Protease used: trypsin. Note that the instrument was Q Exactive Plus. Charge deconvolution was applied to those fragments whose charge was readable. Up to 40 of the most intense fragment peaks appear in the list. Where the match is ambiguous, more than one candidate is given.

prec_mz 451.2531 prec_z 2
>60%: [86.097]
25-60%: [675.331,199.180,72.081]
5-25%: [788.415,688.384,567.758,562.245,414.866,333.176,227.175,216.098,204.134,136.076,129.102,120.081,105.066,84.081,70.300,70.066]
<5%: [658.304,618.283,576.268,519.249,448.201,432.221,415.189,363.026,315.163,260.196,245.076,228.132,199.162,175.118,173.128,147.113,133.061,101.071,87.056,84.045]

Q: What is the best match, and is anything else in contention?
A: ILINDEGK
Match confidence: almost certain, 99%

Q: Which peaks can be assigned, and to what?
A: 147.113 is y1, 204.134 is y2, 333.176 is y3, 448.201 is y4, 562.245 is y5, 675.331 is y6, 788.415 is y7, 227.175 is b2, 129.102 is y1-H2O, 315.163 is y3-H2O, 658.304 is y6-NH3, 199.180 is a2, 228.132 is IN internal, 245.076 is DE internal, 84.045 is imm. E-H2O, 84.081 is imm. K-NH3, 86.097 is imm. L/I, 87.056 is imm. N